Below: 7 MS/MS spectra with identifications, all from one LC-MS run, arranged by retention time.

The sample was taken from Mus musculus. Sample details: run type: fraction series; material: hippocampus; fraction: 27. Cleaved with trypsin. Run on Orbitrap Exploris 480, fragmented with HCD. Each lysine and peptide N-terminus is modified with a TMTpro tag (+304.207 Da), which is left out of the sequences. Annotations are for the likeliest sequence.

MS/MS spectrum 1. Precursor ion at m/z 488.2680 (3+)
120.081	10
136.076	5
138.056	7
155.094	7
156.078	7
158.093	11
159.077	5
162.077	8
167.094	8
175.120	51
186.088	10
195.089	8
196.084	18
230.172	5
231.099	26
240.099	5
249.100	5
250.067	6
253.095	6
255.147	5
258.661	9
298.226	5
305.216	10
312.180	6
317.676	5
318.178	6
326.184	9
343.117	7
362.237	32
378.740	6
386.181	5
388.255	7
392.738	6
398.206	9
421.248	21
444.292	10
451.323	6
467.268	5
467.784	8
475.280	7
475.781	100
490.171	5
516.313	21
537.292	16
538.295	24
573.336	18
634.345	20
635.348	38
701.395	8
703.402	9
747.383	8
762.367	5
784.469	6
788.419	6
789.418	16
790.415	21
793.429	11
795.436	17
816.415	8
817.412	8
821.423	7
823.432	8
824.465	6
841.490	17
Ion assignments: y1-NH3 (158.093), y1 (175.120), whole tag (305.216), y2 (312.180), y5(2+) (317.676), b1 (362.237), b3 (516.313), y4 (537.292), b4 (573.336), y5 (634.345), b5 (701.395)
Possible identities:
1) GPGGQQPPQHR | high
Theoretical neutral mass: 1461.7761 Da; Mass error: +4.1 ppm; Explained intensity: 25%; Bonds covered: 8 of 10; From protein: Neurabin-2 (Ppp1r9b, Q6R891); Observed mass: 1461.782 Da; Order taken from the database: P2-G3, P8-Q9

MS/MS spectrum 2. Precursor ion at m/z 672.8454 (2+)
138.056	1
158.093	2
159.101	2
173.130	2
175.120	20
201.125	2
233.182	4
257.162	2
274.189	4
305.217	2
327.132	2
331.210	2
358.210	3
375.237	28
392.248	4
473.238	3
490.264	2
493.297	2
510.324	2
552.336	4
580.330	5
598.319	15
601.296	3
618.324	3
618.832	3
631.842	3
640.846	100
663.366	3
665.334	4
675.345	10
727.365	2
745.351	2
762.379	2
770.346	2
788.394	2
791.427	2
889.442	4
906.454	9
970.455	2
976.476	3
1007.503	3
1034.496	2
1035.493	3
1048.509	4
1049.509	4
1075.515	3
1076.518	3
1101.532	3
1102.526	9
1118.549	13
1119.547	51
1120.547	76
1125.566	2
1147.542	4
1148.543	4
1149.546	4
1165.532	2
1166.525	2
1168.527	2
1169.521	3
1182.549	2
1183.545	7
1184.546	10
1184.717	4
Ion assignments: y1-NH3 (158.093), y1 (175.120), y2-NH3 (257.162), y2 (274.189), whole tag (305.217), y3-NH3 (358.210), y3 (375.237), b1 (392.248), y4-NH3 (473.238), y4 (490.264), b2 (493.297), a3 (552.336), b3 (580.330), y5-NH3 (601.296), y5 (618.324), precursor-CH4SO(2+) (640.846), b4-CH4SO (663.366), b4 (727.365), y7-CH4SO (788.394), b5-CH4SO (791.427), y8-CH4SO (889.442), b6-CH4SO (906.454), b6 (970.455), b7-CH4SO (1007.503)
Possible identities:
1) STSM[+15.9949]QDTVR | high
Theoretical neutral mass: 1343.6676 Da; Mass error: +6.4 ppm; Explained intensity: 44%; Bonds covered: 8 of 8; From protein: SH3 and multiple ankyrin repeat domains protein 3 (Shank3, Q4ACU6); Observed mass: 1343.676 Da; Order taken from the database: none

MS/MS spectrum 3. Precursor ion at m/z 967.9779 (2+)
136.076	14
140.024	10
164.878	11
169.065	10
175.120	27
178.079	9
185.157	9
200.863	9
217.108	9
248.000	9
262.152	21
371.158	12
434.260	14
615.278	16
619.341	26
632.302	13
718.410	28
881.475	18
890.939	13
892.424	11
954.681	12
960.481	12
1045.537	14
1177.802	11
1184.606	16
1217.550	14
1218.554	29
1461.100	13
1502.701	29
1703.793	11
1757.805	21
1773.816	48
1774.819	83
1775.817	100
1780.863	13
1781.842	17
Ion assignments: imm(Y) (136.076), y1 (175.120), y2 (262.152), internal-PSGE (371.158), b1 (434.260), y6-NH3 (615.278), b3 (619.341), y6 (632.302), b4 (718.410), b5 (881.475), b8-H2O (1184.606), y11 (1217.550)
Possible identities:
1) EANVYYASTPSGESR | high
Theoretical neutral mass: 1933.9342 Da; Mass error: +3.6 ppm; Explained intensity: 30%; Bonds covered: 7 of 14; From protein: Serine/threonine-protein kinase RIO1 (Riok1, Q922Q2); Observed mass: 1933.941 Da; Order taken from the database: A2-N3, Y6-T9, P10-E13

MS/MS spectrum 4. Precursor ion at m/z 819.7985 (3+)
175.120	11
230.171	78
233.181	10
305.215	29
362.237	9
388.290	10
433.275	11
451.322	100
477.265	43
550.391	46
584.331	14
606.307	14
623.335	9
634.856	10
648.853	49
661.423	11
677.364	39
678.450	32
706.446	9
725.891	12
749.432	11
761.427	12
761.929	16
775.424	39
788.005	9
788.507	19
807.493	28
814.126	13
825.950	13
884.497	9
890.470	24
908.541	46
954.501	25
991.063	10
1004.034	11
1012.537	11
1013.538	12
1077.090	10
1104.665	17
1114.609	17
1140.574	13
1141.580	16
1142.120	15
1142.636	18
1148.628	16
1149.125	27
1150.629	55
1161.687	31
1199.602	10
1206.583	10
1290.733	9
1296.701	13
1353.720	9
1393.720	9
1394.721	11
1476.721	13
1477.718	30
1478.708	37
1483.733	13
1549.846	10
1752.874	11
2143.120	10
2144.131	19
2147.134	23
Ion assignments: whole tag (305.215), b1 (362.237), y1 (451.322), b2 (477.265), y2 (550.391), b5(2+) (584.331), b3 (606.307), b6(2+) (648.853), y3-NH3 (661.423), b7(2+) (677.364), y3 (678.450), b8(2+) (725.891), b9(2+) (775.424), y4 (807.493), precursor-NH3(3+) (814.126), b10(2+) (825.950), b11(2+) (890.470), y5 (908.541), b12(2+) (954.501), y12(2+) (991.063), b13(2+) (1004.034), y7 (1104.665), b5-NH3 (1150.629), y8 (1161.687), y9 (1290.733), b6 (1296.701), b7 (1353.720), b9 (1549.846)
Possible identities:
1) GDEKEEGPVTEQVK | high
Theoretical neutral mass: 2456.3580 Da; Mass error: +6.4 ppm; Explained intensity: 57%; Bonds covered: 12 of 13; From protein: Ataxin-2-like protein (Atxn2l, Q7TQH0); Observed mass: 2456.374 Da; Order taken from the database: K4-E5

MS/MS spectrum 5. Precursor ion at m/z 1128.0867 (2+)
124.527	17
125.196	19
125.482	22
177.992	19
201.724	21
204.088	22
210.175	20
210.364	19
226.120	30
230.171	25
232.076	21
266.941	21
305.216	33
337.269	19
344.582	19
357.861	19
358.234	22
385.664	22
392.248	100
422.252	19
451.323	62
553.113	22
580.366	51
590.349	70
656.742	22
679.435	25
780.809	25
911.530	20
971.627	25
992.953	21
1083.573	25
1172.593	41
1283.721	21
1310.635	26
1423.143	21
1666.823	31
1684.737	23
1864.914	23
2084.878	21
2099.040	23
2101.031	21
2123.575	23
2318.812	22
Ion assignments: whole tag (305.216), b1 (392.248), y1 (451.323), y2 (580.366), b3 (590.349), y3 (679.435), y5 (911.530), y7 (1083.573), b8 (1172.593)
Possible identities:
1) SPTPQNQDGDTMVEK | high
Theoretical neutral mass: 2254.1397 Da; Mass error: +8.5 ppm; Explained intensity: 36%; Bonds covered: 7 of 14; From protein: Protein Aster-B (Gramd1b, Q80TI0); Observed mass: 2254.159 Da; Order taken from the database: P2-T3, P4-D8, G9-D10, T11-M12

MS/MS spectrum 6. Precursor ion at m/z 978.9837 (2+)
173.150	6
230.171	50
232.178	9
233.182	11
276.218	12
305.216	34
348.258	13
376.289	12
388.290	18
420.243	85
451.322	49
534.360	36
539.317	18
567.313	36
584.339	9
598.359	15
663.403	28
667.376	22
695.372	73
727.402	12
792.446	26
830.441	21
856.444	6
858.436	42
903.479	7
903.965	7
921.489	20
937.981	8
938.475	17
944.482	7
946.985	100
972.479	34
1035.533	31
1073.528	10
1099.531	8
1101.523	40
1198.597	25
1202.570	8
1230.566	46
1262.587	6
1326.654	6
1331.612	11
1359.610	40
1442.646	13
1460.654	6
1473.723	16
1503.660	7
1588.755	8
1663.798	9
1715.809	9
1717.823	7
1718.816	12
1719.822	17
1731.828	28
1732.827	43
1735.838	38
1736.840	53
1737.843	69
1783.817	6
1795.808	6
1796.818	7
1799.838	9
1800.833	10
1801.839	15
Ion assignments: whole tag (305.216), b1 (420.243), y1 (451.322), y2-CH4SO (534.360), a2 (539.317), b2 (567.313), y2 (598.359), y3-CH4SO (663.403), a3 (667.376), b3 (695.372), y3 (727.402), y4-CH4SO (792.446), a4 (830.441), y4 (856.444), b4 (858.436), y5-CH4SO (921.489), a5 (944.482), precursor-CH4SO(2+) (946.985), b5 (972.479), y6-CH4SO (1035.533), a6 (1073.528), y6 (1099.531), b6 (1101.523), y7-CH4SO (1198.597), a7 (1202.570), b7 (1230.566), y7 (1262.587), y8-CH4SO (1326.654), a8 (1331.612), b8 (1359.610), b9-CH4SO (1442.646), y9-CH4SO (1473.723)
Possible identities:
1) DFQYNEEEM[+15.9949]K | high
Theoretical neutral mass: 1955.9432 Da; Mass error: +4.9 ppm; Explained intensity: 63%; Bonds covered: 9 of 9; From protein: V-type proton ATPase subunit C 1 (Atp6v1c1, Q9Z1G3); Observed mass: 1955.953 Da; Order taken from the database: none

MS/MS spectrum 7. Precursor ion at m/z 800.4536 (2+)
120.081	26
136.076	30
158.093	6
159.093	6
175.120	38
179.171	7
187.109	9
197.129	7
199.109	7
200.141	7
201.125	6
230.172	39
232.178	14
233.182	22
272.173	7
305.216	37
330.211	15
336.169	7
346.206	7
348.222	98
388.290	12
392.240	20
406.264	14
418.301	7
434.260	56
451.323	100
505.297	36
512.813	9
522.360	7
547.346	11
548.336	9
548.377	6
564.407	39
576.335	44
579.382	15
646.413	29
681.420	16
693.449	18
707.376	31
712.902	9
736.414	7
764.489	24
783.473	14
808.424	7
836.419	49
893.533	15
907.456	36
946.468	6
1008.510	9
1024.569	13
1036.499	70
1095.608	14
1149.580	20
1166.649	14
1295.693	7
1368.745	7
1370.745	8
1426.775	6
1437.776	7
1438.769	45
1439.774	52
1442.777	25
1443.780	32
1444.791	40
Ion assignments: whole tag (305.216), a1 (406.264), b1 (434.260), y1 (451.323), b2 (505.297), a3 (548.336), y2 (564.407), b3 (576.335), y3 (693.449), b4 (707.376), y4 (764.489), a5 (808.424), b5 (836.419), y5 (893.533), b6 (907.456), a7 (1008.510), y6 (1024.569), b7 (1036.499), y7 (1095.608), b8 (1149.580), y8 (1166.649)
Possible identities:
1) EAAMEAEIK | high
Theoretical neutral mass: 1598.8835 Da; Mass error: +5.7 ppm; Explained intensity: 46%; Bonds covered: 8 of 8; From protein: Transcription elongation regulator 1 (Tcerg1, Q8CGF7); Observed mass: 1598.893 Da; Order taken from the database: none